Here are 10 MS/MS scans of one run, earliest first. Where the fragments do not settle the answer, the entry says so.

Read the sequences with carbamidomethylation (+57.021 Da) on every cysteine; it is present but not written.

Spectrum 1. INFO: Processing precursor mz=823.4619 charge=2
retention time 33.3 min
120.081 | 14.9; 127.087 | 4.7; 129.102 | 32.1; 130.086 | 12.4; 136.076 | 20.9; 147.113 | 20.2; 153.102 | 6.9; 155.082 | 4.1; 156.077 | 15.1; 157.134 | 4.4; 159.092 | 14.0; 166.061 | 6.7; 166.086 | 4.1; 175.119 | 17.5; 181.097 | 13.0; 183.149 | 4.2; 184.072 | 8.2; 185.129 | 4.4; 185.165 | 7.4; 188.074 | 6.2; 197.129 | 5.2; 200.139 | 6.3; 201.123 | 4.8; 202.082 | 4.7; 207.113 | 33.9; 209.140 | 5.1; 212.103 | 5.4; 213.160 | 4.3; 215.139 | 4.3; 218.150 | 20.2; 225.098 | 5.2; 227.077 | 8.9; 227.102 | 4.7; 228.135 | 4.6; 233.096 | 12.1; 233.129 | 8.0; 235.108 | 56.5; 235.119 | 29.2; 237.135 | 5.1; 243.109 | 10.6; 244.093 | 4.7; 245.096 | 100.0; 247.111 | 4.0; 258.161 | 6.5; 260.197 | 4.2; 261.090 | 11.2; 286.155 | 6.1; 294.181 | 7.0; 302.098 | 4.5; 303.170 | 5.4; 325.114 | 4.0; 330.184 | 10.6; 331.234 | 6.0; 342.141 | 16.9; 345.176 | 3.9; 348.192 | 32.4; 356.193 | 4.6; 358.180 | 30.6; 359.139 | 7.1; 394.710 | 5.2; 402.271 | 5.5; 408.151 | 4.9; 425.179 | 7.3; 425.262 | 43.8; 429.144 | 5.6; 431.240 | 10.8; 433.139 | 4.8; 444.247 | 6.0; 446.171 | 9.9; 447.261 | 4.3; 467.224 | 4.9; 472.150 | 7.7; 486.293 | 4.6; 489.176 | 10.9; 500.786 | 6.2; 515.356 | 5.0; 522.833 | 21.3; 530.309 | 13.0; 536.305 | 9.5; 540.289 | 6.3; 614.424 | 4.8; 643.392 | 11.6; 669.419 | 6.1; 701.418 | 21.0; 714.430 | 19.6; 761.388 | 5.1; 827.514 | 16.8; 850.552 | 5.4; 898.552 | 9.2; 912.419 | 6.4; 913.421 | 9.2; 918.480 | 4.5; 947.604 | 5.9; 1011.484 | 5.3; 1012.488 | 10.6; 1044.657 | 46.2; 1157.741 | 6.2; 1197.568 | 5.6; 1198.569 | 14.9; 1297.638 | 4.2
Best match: [Carbamyl]-SNPM[Oxidation]LPPHVVLAIAK, highly likely, 90%
Peaks accounted for: 1044.657 (y10) | 129.102 (y1-H2O) | 358.180 (int. PM[Oxidation]L) | 522.833 (y10++) | 701.418 (y13++) | 147.113 (y1) | 218.150 (y2) | 342.141 (b3) | 530.309 (int. PPHVV) | 130.086 (y1-NH3) | 643.392 (int. PPHVVL) | 489.176 (b4) | 431.240 (int. PPHV) | 227.077 (b2-H2O) | 472.150 (b4-NH3) | 425.179 (b4-CH4SO) | 359.139 (int. NPM[Oxidation]) | 200.139 (y2-H2O) | 1157.741 (y11) | 669.419 (y13-CH4SO++) | 331.234 (y3) | 947.604 (y9) | 402.271 (y4) | 850.552 (y8) | 515.356 (y5) | 614.424 (y6) | 201.123 (y2-NH3) | 325.114 (b3-NH3)

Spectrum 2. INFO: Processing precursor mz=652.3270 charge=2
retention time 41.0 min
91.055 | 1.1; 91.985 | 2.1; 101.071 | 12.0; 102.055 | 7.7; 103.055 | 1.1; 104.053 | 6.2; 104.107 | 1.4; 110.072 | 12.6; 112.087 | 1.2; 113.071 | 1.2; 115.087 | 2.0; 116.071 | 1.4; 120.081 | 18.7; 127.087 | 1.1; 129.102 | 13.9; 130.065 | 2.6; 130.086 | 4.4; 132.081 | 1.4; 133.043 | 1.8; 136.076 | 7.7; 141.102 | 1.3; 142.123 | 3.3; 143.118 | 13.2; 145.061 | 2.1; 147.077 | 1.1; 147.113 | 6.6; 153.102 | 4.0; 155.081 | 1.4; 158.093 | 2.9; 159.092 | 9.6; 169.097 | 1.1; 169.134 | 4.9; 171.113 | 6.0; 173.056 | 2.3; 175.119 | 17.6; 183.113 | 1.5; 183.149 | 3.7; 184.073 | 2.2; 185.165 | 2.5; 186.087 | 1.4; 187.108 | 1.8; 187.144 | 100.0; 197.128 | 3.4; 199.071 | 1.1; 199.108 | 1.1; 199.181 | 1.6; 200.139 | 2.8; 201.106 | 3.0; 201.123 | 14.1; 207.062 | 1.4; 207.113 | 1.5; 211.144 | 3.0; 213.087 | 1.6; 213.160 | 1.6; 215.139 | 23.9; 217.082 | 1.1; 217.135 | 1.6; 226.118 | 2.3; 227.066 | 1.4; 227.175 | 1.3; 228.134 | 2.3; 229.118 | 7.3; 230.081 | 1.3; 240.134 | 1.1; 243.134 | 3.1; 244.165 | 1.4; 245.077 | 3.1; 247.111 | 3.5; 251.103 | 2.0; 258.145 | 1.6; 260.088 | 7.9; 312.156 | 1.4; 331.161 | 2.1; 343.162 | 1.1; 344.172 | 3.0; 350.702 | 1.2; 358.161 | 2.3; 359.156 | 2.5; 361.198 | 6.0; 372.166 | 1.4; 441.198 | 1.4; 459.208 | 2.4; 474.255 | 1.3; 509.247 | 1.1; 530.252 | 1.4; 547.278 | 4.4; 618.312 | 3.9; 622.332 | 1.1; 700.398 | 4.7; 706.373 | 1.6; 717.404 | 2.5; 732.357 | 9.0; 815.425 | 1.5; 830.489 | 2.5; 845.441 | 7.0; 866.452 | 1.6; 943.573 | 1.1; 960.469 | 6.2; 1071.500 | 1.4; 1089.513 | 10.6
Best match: TLEDINAWWR, almost certain, 99%
Peaks accounted for: 187.144 (a2) | 215.139 (b2) | 175.119 (y1) | 201.123 (int. DI-CO) | 1089.513 (y8) | 159.092 (imm W) | 732.357 (y5) | 102.055 (imm E) | 229.118 (int. DI) | 845.441 (y6) | 960.469 (y7) | 361.198 (y2) | 547.278 (y3) | 618.312 (y4) | 197.128 (b2-H2O) | 245.077 (int. ED) | 243.134 (int. LE) | 344.172 (y2-NH3) | 158.093 (y1-NH3) | 200.139 (int. IN-CO) | 459.208 (b4) | 358.161 (int. LED) | 228.134 (int. IN) | 372.166 (int. NAW) | 530.252 (y3-NH3) | 227.066 (int. ED-H2O) | 1071.500 (y8-H2O) | 441.198 (b4-H2O) | 186.087 (int. NA) | 112.087 (imm R-NH3) | 343.162 (int. DIN) | 217.082 (int. ED-CO)

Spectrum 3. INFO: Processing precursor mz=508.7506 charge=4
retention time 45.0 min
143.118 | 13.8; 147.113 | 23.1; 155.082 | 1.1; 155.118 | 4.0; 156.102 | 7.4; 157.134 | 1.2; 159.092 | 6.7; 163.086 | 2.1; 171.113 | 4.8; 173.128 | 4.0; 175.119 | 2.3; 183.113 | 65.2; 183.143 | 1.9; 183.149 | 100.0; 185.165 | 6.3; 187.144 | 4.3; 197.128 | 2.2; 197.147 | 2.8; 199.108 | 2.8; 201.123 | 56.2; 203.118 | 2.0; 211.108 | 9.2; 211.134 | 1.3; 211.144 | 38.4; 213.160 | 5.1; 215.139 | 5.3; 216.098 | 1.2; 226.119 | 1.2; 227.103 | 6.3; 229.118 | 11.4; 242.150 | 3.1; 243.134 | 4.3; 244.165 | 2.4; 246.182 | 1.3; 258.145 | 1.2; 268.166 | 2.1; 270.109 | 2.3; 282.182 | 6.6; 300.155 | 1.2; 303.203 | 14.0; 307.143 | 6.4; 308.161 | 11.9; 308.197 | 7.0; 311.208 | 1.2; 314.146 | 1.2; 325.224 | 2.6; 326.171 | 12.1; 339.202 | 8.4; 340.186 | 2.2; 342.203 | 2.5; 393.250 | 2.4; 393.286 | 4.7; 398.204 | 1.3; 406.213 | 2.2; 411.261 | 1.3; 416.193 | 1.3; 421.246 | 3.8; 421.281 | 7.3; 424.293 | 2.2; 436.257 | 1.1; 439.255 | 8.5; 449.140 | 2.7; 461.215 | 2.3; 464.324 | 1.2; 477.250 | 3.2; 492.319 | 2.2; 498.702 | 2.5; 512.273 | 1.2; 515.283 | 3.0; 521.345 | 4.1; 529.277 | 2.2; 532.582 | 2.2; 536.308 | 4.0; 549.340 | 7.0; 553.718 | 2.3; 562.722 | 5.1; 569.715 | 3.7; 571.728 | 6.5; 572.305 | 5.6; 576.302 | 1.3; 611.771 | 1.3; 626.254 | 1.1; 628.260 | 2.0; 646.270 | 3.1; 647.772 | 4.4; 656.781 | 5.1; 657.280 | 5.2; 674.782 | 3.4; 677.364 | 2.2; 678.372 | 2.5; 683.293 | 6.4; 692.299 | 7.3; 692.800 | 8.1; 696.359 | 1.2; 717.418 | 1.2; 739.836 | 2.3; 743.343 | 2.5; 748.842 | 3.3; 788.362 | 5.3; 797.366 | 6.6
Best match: EVPLPIAGIEAGMCGPDGVK plus a sodium ion in place of a proton (+21.982 Da), site not determined, highly likely, 90%
Peaks accounted for: 201.123 (a2) | 147.113 (y1) | 303.203 (y3) | 326.171 (b3) | 308.161 (b3-H2O) | 229.118 (b2) | 211.108 (b2-H2O) | 439.255 (b4) | 339.202 (int. PIAG) | 692.800 (y14++ isotope) | 421.281 (int. PLPI) | 692.299 (y14++) | 308.197 (int. PLP) | 549.340 (int. PLPIAG) | 282.182 (int. PIA) | 797.366 (y16++) | 571.728 (y11++) | 683.293 (y14-H2O++) | 572.305 (y6) | 788.362 (y16-H2O++) | 657.280 (y13++ isotope) | 656.781 (y13++) | 562.722 (y11-H2O++) | 536.308 (b5) | 421.246 (b4-H2O) | 748.842 (y15++) | 242.150 (int. IAG) | 515.283 (y5) | 270.109 (int. GPD) | 739.836 (y15-H2O++) | 492.319 (int. PLPIA) | 246.182 (y2) | 411.261 (a4) | 258.145 (y5++)

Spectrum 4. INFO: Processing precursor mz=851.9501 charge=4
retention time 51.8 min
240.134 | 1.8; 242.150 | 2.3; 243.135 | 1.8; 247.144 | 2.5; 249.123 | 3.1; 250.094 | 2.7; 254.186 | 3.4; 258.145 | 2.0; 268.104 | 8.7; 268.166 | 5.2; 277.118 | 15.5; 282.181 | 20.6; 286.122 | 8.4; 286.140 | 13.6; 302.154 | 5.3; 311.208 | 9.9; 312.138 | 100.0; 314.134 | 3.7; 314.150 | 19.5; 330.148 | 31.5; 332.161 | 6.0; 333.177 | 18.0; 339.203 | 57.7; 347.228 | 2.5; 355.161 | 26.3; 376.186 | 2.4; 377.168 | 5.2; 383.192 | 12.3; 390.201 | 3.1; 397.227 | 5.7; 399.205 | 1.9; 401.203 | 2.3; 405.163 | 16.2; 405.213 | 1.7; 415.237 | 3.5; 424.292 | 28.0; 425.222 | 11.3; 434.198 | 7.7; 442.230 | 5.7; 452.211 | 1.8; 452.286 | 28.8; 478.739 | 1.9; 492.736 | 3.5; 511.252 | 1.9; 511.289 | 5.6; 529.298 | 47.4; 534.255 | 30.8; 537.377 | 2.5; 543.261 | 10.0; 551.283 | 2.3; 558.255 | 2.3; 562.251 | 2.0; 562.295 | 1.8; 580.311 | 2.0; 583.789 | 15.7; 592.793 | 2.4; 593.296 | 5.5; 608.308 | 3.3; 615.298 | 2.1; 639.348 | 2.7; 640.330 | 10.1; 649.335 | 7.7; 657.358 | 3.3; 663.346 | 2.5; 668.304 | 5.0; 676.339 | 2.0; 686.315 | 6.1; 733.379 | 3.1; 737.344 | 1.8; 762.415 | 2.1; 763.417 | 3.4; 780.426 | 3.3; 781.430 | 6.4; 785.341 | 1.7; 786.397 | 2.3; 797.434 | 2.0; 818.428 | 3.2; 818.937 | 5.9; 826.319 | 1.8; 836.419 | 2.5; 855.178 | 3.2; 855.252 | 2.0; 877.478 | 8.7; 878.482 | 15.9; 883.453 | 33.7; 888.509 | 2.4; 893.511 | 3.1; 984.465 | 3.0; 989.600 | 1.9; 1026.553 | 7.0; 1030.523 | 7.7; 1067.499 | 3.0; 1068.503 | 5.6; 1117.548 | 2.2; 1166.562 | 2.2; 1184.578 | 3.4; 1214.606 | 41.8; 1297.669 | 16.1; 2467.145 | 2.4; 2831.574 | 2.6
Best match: [Carbamyl]-SHHPPQGTVTVLPALGLPMTLPSFPEQPVGEK, highly likely, 85%
Peaks accounted for: 312.138 (int. PMT-H2O) | 339.203 (int. PALG) | 529.298 (y5) | 1214.606 (y11) | 883.453 (y8) | 330.148 (int. PMT) | 534.255 (b10-H2O++) | 452.286 (int. PALGL) | 355.161 (b6-H2O++) | 282.181 (int. LPA) | 314.150 (int. PSF-H2O) | 333.177 (y3) | 405.163 (b3) | 1297.669 (b12) | 583.789 (b11-H2O++) | 286.140 (int. VGE) | 383.192 (int. PVGE) | 640.330 (y6-NH3) | 543.261 (b10++) | 268.104 (b2) | 1030.523 (y9) | 649.335 (b12++) | 434.198 (b8-H2O++) | 686.315 (int. PSFPEQ) | 332.161 (int. PSF) | 818.937 (b16++ isotope) | 442.230 (y8++) | 511.289 (y5-H2O) | 377.168 (a3) | 268.166 (int. GLP) | 492.736 (b9++) | 763.417 (b22+++) | 1184.578 (b11) | 608.308 (int. PEQPVG) | 657.358 (y6) | 818.428 (b16++) | 733.379 (b14++) | 1067.499 (b10-H2O) | 984.465 (b9) | 639.348 (y6-H2O) | 250.094 (b2-H2O) | 592.793 (b11++) | 242.150 (int. ALG) | 786.397 (y7) | 558.255 (int. PSFPE) | 551.283 (int. PEQPV) | 1117.548 (y10) | 1166.562 (b11-H2O) | 580.311 (int. PPQGTV) | 258.145 (y2-H2O) | 399.205 (int. GLPM) | 452.211 (int. PEQP)

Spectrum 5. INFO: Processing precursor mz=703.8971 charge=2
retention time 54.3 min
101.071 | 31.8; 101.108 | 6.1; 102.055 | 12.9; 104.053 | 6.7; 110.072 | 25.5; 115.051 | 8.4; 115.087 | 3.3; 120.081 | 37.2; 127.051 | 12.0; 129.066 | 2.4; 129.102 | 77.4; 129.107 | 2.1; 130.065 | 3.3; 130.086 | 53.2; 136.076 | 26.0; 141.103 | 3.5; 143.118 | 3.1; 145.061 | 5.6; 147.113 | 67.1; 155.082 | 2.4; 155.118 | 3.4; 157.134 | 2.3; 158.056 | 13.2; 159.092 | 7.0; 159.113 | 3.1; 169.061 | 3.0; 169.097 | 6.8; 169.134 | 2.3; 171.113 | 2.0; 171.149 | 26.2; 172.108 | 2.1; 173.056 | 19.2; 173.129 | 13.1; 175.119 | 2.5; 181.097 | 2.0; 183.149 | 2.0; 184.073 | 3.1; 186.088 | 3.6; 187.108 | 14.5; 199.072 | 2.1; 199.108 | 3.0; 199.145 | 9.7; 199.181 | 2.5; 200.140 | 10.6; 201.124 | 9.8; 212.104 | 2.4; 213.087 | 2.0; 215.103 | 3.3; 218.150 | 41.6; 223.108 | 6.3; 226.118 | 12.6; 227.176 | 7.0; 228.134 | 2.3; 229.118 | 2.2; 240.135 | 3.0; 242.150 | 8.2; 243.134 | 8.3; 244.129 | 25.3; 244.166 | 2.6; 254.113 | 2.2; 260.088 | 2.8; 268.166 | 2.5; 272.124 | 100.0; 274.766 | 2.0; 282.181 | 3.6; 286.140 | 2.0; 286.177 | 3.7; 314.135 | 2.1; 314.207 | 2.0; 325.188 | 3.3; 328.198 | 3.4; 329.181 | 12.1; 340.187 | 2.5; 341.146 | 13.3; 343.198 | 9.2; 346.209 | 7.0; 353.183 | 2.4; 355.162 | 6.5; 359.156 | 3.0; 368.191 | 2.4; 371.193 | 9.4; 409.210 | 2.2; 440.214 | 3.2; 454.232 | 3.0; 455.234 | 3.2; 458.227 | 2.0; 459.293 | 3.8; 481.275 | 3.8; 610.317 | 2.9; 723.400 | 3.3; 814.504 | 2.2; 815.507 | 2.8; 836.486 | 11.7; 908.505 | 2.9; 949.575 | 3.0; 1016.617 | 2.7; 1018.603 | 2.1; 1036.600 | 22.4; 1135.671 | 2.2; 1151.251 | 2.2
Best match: GDVVSILLELQAK with a sodium ion in place of a proton (+21.982 Da); the site is not settled, highly likely, 90%
Peaks accounted for: 272.124 (b3) | 129.102 (y1-H2O) | 147.113 (y1) | 130.086 (y1-NH3) | 218.150 (y2) | 101.071 (imm Q) | 171.149 (int. VV-CO) | 244.129 (a3) | 1036.600 (y9) | 173.056 (b2) | 187.108 (int. VS) | 329.181 (y3-NH3) | 836.486 (y7) | 200.140 (y2-H2O) | 201.124 (y2-NH3) | 199.145 (int. VV) | 371.193 (b4) | 343.198 (a4) | 242.150 (int. LQ) | 346.209 (y3) | 227.176 (int. IL) | 169.097 (int. VS-H2O) | 101.108 (imm K) | 145.061 (a2) | 459.293 (y4) | 286.177 (int. VVS) | 328.198 (y3-H2O) | 723.400 (y6) | 215.103 (int. DV) | 440.214 (b5-H2O) | 159.113 (int. VS-CO) | 949.575 (y8) | 610.317 (y5) | 268.166 (int. VVS-H2O) | 199.181 (int. IL-CO) | 353.183 (b4-H2O) | 1135.671 (y10) | 254.113 (b3-H2O) | 314.207 (int. SIL) | 458.227 (b5)

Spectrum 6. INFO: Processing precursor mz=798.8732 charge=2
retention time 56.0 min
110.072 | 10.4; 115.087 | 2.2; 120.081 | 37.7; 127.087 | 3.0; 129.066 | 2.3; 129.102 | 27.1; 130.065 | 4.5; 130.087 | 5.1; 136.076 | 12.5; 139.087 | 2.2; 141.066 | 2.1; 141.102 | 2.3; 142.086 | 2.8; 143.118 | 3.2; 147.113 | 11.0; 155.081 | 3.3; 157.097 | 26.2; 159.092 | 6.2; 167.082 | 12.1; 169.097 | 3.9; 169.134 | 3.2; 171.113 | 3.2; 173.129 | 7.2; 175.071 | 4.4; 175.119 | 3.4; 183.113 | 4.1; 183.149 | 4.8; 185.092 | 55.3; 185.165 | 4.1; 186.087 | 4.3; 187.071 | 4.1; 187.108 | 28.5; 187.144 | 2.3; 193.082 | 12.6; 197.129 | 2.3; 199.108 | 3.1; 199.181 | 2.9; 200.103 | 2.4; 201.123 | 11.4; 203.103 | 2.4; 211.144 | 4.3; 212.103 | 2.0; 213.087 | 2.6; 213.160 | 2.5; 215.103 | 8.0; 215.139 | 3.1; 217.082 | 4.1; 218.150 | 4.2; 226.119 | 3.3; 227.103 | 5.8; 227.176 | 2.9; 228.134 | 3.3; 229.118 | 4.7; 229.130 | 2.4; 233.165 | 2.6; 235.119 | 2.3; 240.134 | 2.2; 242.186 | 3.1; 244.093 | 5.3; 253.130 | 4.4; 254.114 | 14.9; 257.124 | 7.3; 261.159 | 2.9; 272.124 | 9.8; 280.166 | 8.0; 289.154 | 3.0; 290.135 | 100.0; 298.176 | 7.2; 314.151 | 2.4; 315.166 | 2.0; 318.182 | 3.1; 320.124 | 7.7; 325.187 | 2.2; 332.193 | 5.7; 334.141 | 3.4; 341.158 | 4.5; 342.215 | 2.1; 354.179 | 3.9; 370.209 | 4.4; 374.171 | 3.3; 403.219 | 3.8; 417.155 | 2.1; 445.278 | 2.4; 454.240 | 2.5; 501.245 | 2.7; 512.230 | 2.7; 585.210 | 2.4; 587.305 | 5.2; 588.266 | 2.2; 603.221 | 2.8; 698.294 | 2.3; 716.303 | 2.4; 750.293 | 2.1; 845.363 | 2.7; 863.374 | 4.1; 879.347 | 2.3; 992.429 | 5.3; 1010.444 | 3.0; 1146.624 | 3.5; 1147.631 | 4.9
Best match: LGGGGGMGEFFPSLPSS, almost certain, 99%
Peaks accounted for: 290.135 (y3) | 120.081 (imm F) | 193.082 (y2) | 272.124 (y3-H2O) | 280.166 (int. PSL-H2O) | 298.176 (int. PSL) | 992.429 (b11-H2O) | 587.305 (y6) | 175.071 (y2-H2O) | 863.374 (b10) | 403.219 (y4) | 334.141 (int. GEF) | 228.134 (b3) | 171.113 (b2) | 143.118 (a2) | 1010.444 (b11) | 845.363 (b10-H2O) | 512.230 (b7-H2O) | 716.303 (b9) | 698.294 (b9-H2O)

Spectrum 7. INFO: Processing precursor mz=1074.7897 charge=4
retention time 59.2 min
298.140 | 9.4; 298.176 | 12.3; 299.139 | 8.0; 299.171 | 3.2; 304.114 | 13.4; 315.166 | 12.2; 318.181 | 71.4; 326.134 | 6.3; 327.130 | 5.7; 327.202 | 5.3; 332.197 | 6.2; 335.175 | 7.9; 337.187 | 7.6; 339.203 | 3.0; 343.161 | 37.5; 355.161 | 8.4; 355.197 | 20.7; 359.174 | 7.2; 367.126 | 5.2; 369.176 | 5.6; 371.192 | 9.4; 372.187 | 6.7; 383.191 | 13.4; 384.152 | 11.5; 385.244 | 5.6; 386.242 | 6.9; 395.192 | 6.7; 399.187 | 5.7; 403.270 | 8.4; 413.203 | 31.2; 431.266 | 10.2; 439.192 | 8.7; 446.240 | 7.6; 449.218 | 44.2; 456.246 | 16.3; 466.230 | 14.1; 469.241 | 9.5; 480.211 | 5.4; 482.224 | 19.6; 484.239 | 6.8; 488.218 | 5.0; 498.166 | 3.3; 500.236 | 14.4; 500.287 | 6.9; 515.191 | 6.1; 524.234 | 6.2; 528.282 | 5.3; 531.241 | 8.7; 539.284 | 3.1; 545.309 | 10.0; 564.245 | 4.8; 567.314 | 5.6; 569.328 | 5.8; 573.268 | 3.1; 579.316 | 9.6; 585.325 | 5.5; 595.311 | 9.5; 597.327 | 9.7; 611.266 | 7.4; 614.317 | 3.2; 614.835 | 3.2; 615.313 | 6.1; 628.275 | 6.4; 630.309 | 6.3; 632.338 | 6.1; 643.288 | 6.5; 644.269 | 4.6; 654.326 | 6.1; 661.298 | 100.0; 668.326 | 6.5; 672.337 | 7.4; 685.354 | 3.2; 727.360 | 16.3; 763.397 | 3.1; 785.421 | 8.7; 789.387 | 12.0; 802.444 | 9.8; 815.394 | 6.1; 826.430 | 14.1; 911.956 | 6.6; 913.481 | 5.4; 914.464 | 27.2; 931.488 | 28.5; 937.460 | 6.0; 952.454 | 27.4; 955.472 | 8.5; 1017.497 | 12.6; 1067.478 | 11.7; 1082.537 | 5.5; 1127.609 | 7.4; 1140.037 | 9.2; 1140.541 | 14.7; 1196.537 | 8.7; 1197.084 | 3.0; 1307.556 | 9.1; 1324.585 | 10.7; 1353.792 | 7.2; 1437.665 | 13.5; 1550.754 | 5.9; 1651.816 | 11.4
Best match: VFALNSGLEPVTDSINVEIM[Oxidation]NPDGITLLQEDYKPDNGMK with an M+3 precursor, highly likely, 90%; else VFALNSGLEPVTDSIN[Deamidated]VEIM[Oxidation]NPDGITLLQEDYKPDNGMK with an M+2 precursor, less likely, 5%
Peaks accounted for (best match): 661.298 (y6) | 318.181 (b3) | 449.218 (y4) | 343.161 (int. NVE) | 413.203 (int. PVTD) | 931.488 (b9) | 952.454 (y8) | 914.464 (b9-NH3) | 456.246 (int. INVE) | 500.236 (int. PVTDS) | 1437.665 (y12) | 304.114 (int. TDS) | 383.191 (int. PDGI) | 1017.497 (y18++) | 298.176 (int. PVT) | 315.166 (int. LNS) | 789.387 (y7) | 1067.478 (y9) | 384.152 (int. NPDG) | 1324.585 (y11) | 431.266 (b4) | 545.309 (b5) | 802.444 (b8) | 597.327 (int. PDGITL) | 371.192 (int. LQE) | 1307.556 (y11-NH3) | 1196.537 (y10) | 785.421 (b8-NH3) | 403.270 (a4) | 335.175 (y3) | 446.240 (int. FALN) | 1127.609 (b11) | 672.337 (b7-NH3) | 484.239 (int. PDGIT) | 372.187 (int. LNSG) | 643.288 (y6-H2O) | 332.197 (int. FAL) | 615.313 (b6-NH3) | 632.338 (b6) | 515.191 (int. PDNGM) | 1550.754 (y13) | 327.130 (int. NPD) | 385.244 (int. GITL) | 913.481 (b9-H2O) | 528.282 (b5-NH3) | 327.202 (int. INV) | 564.245 (y5) | 644.269 (y6-NH3) | 299.171 (int. ALN)

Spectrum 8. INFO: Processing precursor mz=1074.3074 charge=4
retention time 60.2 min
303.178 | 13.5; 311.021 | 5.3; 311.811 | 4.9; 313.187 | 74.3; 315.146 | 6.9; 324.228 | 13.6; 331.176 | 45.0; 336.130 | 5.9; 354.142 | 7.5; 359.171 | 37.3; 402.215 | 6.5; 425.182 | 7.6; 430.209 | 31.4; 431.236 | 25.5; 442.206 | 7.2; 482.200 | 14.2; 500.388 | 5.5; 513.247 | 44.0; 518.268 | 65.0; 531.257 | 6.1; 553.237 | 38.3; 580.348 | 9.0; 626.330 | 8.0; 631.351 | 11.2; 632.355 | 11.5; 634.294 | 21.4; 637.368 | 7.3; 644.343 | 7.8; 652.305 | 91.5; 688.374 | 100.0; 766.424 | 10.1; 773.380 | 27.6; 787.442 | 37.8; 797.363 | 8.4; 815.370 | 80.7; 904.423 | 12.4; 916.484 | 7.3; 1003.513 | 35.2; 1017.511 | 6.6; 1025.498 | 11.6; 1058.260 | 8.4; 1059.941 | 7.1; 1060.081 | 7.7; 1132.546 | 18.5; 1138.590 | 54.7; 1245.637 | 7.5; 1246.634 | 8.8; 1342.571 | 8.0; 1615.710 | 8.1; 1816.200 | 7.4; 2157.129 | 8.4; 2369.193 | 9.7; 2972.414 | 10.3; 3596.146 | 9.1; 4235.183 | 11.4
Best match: DHTQAVYPLLPGGFATLEMLPSKPGLWQLESEVGLSQQR with an M+1 precursor, highly likely, 85%
Peaks accounted for: 688.374 (y6) | 652.305 (b6) | 815.370 (b7) | 313.187 (int. PSK) | 518.268 (y4) | 1138.590 (b10) | 553.237 (b5) | 787.442 (y7) | 359.171 (int. PGGF) | 1003.513 (y9) | 430.209 (int. PGGFA) | 431.236 (y3) | 634.294 (b6-H2O) | 482.200 (b4) | 324.228 (int. PLL) | 303.178 (y2) | 1025.498 (b9) | 632.355 (y5 isotope) | 631.351 (y5) | 580.348 (int. PSKPGL) | 1246.634 (y11 isotope) | 797.363 (b7-H2O) | 354.142 (b3) | 1245.637 (y11) | 916.484 (y8) | 315.146 (int. WQ) | 531.257 (int. PGGFAT) | 336.130 (b3-H2O)

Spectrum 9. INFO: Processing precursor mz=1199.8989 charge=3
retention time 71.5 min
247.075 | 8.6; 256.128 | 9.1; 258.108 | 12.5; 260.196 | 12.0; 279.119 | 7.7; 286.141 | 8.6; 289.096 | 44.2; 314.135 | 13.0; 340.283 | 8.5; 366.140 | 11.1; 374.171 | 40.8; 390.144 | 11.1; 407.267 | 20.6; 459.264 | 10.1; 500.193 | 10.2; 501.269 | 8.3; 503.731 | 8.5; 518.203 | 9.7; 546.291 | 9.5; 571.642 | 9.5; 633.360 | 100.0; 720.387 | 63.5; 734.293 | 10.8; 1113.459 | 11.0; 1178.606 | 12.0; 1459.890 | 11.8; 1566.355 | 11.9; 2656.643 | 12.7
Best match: CQTQYAFDSPSAVADAM[Oxidation]GGSLSGVMDVLSPEFIK with an M+3 precursor, about even, 50%; else CQTQYAFDSPSAVADAMGGSLSGVM[Oxidation]DVLSPEFIK with an M+3 precursor, less likely, 10%
Peaks accounted for (best match): 633.360 (y5) | 720.387 (y6) | 289.096 (b2) | 374.171 (int. PEF) | 407.267 (y3) | 314.135 (int. SPE) | 258.108 (int. ADA) | 260.196 (y2) | 1178.606 (y10) | 390.144 (b3) | 734.293 (b6-H2O) | 500.193 (b4-H2O) | 518.203 (b4) | 256.128 (int. PSA) | 247.075 (int. MD) | 286.141 (int. VAD)

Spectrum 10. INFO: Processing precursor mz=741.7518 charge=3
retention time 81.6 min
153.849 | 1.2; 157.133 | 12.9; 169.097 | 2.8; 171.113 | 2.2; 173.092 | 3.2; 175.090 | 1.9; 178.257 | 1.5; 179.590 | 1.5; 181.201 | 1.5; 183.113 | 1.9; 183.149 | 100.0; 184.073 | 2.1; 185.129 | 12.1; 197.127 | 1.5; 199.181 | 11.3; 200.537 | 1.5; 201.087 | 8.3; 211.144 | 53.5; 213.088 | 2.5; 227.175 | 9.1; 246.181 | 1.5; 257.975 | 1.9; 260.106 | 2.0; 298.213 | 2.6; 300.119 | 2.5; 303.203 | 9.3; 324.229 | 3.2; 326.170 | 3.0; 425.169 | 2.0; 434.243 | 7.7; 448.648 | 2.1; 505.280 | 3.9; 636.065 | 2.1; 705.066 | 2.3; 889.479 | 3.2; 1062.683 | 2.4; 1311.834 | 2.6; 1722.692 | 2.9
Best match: LPDSTLGDLVPLIAEALAMGVK, highly likely, 90%
Peaks accounted for: 183.149 (a2) | 211.144 (b2) | 157.133 (int. IA-CO) | 185.129 (int. IA) | 199.181 (int. LI-CO) | 303.203 (y3) | 227.175 (int. LI) | 201.087 (int. AE) | 434.243 (y4) | 505.280 (y5) | 173.092 (int. AE-CO) | 324.229 (int. PLI) | 889.479 (y9) | 326.170 (b3) | 298.213 (int. LIA) | 213.088 (int. PD) | 300.119 (int. PDS) | 171.113 (int. LG) | 260.106 (int. AMG) | 197.127 (int. VP) | 246.181 (y2)

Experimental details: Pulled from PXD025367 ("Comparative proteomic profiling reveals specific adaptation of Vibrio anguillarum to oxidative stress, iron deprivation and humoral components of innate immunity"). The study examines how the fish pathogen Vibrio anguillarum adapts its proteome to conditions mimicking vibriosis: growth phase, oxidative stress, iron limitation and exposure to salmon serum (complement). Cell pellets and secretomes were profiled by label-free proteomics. Cultures in LB with 2% salt (LBs20) at 25°C harvested at several OD600 values or grown in M9va with salmon serum; pellet and secretome separated, bead homogenization, TCA precipitation, trypsin digestion, nanoLC-MS/MS on Ultimate 3000 with Q Exactive. Recorded for this sample: organism: Vibrio anguillarum. Cleaved with trypsin. The peptide ions were fragmented by HCD; the mass spectrometer was Q Exactive.